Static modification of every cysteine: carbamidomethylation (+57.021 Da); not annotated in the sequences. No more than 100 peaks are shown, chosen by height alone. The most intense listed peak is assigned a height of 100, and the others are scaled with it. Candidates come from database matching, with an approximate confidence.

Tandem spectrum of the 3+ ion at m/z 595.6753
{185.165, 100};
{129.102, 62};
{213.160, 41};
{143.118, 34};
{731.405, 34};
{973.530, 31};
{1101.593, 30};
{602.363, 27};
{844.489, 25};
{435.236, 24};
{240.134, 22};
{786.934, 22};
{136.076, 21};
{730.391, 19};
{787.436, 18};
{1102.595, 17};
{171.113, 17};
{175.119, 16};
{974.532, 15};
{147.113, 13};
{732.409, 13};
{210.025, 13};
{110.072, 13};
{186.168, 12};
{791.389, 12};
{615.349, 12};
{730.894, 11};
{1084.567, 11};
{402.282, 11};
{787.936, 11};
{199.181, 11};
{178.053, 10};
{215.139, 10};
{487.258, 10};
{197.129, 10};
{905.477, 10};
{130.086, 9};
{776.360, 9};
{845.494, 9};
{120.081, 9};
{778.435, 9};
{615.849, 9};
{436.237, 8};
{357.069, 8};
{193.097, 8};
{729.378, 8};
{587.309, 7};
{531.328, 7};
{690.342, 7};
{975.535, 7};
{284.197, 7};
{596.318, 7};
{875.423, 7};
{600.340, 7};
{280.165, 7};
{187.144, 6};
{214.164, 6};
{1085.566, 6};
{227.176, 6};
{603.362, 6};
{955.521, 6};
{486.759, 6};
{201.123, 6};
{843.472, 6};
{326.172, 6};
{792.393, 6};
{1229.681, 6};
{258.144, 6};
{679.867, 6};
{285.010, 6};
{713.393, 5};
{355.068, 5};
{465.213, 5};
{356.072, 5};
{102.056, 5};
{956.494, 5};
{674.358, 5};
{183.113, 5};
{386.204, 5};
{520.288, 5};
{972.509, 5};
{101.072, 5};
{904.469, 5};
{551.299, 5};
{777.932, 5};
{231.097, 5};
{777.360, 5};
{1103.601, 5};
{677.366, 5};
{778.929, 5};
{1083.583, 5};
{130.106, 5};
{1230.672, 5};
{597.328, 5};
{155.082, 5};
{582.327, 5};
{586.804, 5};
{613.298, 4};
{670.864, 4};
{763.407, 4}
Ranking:
* VILTEKQELEAERVK (firm)
Calculated monoisotopic mass: 1784.0044 Da
Mass error: -0.2 ppm
Bond coverage: 13 of 14
Protein match: Dynein axonemal heavy chain 8 (DNAH8, Q96JB1)
Precursor neutral mass: 1784.004 Da
Fragment annotation:
| m/z | ion |
|---|---|
| 101.072 | imm. Q |
| 102.056 | imm. E |
| 129.102 | y1-H2O |
| 130.086 | y1-NH3 |
| 130.106 | y1-H2O 13C |
| 147.113 | y1 |
| 185.165 | a2 |
| 186.168 | a2 13C |
| 187.144 | int. LT-CO |
| 197.129 | int. LT-H2O |
| 199.181 | int. IL-CO |
| 213.160 | b2 |
| 214.164 | b2 13C |
| 215.139 | int. LT |
| 227.176 | int. IL |
| 231.097 | int. TE |
| 240.134 | int. EK-H2O |
| 258.144 | int. EK |
| 386.204 | int. EKQ |
| 402.282 | y3 |
| 531.328 | y4 |
| 551.299 | y9++ |
| 602.363 | y5 |
| 603.362 | y5 13C |
| 615.349 | y10++ |
| 615.849 | y10++ 13C |
| 670.864 | y11-H2O++ |
| 679.867 | y11++ |
| 713.393 | y6-H2O |
| 730.391 | y12++ |
| 730.894 | y12++ 13C |
| 731.405 | y6 |
| 732.409 | y6 13C |
| 777.932 | y13-H2O++ |
| 778.435 | y13-H2O++ 13C |
| 778.929 | y13-H2O++ 13C2 |
| 786.934 | y13++ |
| 787.436 | y13++ 13C |
| 787.936 | y13++ 13C2 |
| 843.472 | y14++ |
| 844.489 | y7 |
| 845.494 | y7 13C |
| 955.521 | y8-H2O |
| 973.530 | y8 |
| 974.532 | y8 13C |
| 975.535 | y8 13C2 |
| 1083.583 | y9-H2O |
| 1084.567 | y9-NH3 |
| 1085.566 | y9-NH3 13C |
| 1101.593 | y9 |
| 1102.595 | y9 13C |
| 1103.601 | y9 13C2 |
| 1229.681 | y10 |

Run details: The material is from Homo sapiens. Proteolysis: trypsin. Dissociation method: HCD.